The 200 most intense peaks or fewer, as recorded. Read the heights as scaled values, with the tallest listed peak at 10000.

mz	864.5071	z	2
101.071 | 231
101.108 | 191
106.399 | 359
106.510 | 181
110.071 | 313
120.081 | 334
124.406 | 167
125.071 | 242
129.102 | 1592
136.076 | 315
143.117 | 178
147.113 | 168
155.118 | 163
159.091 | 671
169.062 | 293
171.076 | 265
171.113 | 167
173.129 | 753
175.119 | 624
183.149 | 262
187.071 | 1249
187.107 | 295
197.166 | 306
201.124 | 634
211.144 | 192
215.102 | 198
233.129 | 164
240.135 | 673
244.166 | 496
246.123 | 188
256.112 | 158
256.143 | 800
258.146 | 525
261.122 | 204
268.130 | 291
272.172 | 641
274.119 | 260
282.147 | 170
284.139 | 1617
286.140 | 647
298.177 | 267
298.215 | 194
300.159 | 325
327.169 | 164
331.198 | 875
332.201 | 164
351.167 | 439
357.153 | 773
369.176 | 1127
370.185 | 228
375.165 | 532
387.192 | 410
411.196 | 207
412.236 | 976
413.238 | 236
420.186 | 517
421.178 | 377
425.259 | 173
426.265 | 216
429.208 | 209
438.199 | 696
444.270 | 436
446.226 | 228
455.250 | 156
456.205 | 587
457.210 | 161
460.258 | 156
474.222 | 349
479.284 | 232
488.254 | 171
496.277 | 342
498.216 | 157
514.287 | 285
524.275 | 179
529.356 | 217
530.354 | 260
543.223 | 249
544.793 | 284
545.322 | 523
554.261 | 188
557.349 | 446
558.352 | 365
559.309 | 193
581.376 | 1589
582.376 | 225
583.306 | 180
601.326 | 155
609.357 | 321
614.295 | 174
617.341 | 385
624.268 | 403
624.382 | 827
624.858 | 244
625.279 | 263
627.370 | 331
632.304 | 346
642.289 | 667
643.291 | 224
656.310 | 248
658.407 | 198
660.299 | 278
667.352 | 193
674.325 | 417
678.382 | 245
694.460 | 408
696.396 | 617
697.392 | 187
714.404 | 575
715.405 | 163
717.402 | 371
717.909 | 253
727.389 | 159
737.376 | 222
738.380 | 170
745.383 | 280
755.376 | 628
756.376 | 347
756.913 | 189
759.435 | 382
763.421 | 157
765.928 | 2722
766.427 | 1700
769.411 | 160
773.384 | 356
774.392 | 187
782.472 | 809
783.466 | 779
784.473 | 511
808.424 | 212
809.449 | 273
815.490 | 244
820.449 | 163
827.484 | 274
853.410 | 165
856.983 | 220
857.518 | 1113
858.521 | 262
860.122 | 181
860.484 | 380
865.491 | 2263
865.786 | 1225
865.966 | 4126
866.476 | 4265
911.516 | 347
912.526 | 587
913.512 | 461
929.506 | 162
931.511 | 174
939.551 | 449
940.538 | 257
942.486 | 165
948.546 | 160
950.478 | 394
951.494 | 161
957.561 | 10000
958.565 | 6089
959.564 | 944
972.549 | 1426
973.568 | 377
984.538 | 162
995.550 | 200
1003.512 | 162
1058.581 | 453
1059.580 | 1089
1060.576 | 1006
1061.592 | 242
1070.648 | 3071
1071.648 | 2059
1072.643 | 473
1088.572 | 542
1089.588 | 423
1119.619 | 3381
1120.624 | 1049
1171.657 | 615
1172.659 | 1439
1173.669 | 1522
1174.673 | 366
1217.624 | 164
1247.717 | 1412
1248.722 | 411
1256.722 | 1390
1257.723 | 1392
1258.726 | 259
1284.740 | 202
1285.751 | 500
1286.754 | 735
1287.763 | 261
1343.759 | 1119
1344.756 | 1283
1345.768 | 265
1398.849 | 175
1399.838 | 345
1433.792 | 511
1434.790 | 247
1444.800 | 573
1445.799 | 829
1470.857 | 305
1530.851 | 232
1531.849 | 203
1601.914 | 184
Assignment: KMALILFEPFIIHR
P(correct): 0.90
Alternative assignments: none found
Molecular formula: C84H134N20O17S; Monoisotopic mass: 1726.9957 Da; Cleavages seen: 7 of 13; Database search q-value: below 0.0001; Protein: DNA-directed RNA polymerase subunit beta' (rpoC, B2UQY1); Residues whose order the peaks leave open: K1-L4, P9-I11, I12-H13
Labelled peaks:
* 101.108 = a(1)
* 110.071 = imm(H)
* 120.081 = imm(F)
* 175.119 = y(1)
* 425.259 = y(3)
* 444.270 = b(4)
* 529.356 = a(5)
* 557.349 = b(5)
* 782.472 = y(6)
* 911.516 = y(7)
* 929.506 = b(8)-NH3
* 1058.581 = y(8)
* 1171.657 = y(9)
* 1172.659 = b(10)-H2O
* 1173.669 = b(10)-H2O isotope
* 1174.673 = b(10)-H2O 2nd isotope
* 1284.740 = y(10)
* 1285.751 = b(11)-H2O
* 1286.754 = b(11)-H2O isotope
* 1287.763 = b(11)-H2O 2nd isotope
* 1398.849 = b(12)-H2O

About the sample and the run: The sample derives from Akkermansia muciniphila ATCC BAA-835. Conditions of this sample: strain: MucT (ATCC BAA-835); material: cells; medium: basal medium; treatment: vehicle control; time: 21 h. Proteins were digested with trypsin. The instrument was Orbitrap Exploris 480, and the fragmentation method was HCD.